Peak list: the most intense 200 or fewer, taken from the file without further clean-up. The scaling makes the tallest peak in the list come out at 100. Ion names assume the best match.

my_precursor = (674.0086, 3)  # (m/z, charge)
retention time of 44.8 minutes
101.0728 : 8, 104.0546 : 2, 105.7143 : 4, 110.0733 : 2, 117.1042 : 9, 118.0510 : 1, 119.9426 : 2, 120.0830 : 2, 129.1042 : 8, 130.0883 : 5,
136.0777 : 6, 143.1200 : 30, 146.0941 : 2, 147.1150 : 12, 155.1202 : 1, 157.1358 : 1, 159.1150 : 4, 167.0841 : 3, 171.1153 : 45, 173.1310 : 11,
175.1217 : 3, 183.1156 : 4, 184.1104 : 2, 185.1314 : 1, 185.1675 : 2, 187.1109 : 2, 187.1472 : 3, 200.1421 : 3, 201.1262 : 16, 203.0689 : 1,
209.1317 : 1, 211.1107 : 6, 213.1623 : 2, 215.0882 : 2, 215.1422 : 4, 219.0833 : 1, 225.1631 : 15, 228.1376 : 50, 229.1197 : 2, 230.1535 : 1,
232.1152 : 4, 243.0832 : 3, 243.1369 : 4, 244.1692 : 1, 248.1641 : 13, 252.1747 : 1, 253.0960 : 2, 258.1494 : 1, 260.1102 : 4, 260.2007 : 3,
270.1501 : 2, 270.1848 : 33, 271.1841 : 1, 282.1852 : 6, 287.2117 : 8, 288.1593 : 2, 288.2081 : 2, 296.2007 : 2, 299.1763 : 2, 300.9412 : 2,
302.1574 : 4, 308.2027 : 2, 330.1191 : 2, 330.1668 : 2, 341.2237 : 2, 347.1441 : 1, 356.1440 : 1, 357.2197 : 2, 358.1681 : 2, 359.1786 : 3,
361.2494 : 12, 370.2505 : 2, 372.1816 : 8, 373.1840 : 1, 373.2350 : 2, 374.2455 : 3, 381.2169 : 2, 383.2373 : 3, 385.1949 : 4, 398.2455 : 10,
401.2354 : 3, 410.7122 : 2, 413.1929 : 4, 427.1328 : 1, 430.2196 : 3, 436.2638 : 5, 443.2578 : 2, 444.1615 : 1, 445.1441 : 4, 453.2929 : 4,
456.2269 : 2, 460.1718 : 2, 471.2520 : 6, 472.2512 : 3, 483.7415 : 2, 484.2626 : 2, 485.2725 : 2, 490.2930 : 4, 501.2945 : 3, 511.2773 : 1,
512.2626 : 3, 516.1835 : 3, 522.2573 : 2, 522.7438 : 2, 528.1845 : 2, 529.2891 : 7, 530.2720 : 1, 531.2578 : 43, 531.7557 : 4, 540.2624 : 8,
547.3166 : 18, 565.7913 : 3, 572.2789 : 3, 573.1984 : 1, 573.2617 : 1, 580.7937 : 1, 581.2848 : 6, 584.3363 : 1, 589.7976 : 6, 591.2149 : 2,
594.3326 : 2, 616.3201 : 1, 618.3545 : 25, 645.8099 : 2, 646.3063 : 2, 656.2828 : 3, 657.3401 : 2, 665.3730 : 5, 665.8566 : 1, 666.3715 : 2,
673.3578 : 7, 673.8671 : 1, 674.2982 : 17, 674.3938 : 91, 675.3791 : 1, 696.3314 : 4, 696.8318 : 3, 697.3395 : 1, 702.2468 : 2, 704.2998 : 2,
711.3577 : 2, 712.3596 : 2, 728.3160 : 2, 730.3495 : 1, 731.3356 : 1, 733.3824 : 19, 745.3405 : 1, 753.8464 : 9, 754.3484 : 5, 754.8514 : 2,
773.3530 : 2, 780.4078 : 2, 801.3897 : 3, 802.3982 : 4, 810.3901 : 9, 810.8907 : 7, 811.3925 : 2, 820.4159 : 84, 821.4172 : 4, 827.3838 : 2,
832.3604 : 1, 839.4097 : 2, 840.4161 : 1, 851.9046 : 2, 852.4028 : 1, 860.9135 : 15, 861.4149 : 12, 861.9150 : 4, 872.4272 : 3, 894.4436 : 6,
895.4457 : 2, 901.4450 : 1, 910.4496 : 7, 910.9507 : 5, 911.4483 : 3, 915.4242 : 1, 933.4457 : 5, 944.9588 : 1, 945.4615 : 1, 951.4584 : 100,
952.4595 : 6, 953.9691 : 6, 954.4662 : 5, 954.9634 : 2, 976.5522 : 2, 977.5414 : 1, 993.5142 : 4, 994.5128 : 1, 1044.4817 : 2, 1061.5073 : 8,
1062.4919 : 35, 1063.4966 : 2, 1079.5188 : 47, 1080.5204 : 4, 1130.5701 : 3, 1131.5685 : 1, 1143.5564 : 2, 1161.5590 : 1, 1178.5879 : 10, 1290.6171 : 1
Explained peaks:
147.1150,y1
260.2007,y2
374.2455,y3
594.3326,y5
665.3730,y6
894.4436,y8
993.5142,y9
1130.5701,y10
565.7913,y10 2+
1290.6171,y11
645.8099,y11 2+
696.3314,y12 2+
753.8464,y13 2+
810.3901,y14 2+
860.9135,y15 2+
910.4496,y16 2+
953.9691,y17 2+
201.1262,b2
129.1042,y1-H2O
130.0883,y1-NH3
357.2197,y3-NH3
745.3405,y13-NH3 2+
801.3897,y14-H2O 2+
851.9046,y15-H2O 2+
901.4450,y16-H2O 2+
944.9588,y17-H2O 2+
183.1156,b2-H2O
282.1852,b3-H2O
383.2373,b4-H2O
872.4272,b8-H2O
173.1310,a2
110.0733,imm. H
136.0777,imm. Y
646.3063,y11 2+ isotope
666.3715,y6 isotope
696.8318,y12 2+ isotope
697.3395,y12 2+ 2nd isotope
754.3484,y13 2+ isotope
754.8514,y13 2+ 2nd isotope
810.8907,y14 2+ isotope
811.3925,y14 2+ 2nd isotope
852.4028,y15-H2O 2+ isotope
861.4149,y15 2+ isotope
861.9150,y15 2+ 2nd isotope
895.4457,y8 isotope
910.9507,y16 2+ isotope
911.4483,y16 2+ 2nd isotope
945.4615,y17-H2O 2+ isotope
954.4662,y17 2+ isotope
954.9634,y17 2+ 2nd isotope
994.5128,y9 isotope
1131.5685,y10 isotope
Possible identities:
- LSVTLDTC[+57.0215]HVNDAGYNIK (0.99)
Formula: C86H138N24O30S
Precursor mass error: +15.2 ppm
Cleavages seen: 15 of 17
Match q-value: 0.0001
Observed mass: 2019.004 Da
Looks chimeric with: GLVQMSDAGELTK/2 at m/z 674.85, with b2 171.1153, y2 248.1641, b3 270.1848, y3 361.2494, b4 398.2455, y4 490.2930, b5 529.2891, y5 547.3166, b6 616.3201, y6 618.3545, y7 733.3824, y8 820.4159, y9 951.4584, y10 1079.5188, y11 1178.5879

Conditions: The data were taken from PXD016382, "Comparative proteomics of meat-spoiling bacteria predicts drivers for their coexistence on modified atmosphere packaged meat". Conditions of this sample: material: bacterial cells; medium: meat simulation medium; time: exponential growth phase. Digestion was done with trypsin. The peptide ions were fragmented by HCD; the mass spectrometer was Q Exactive HF-X.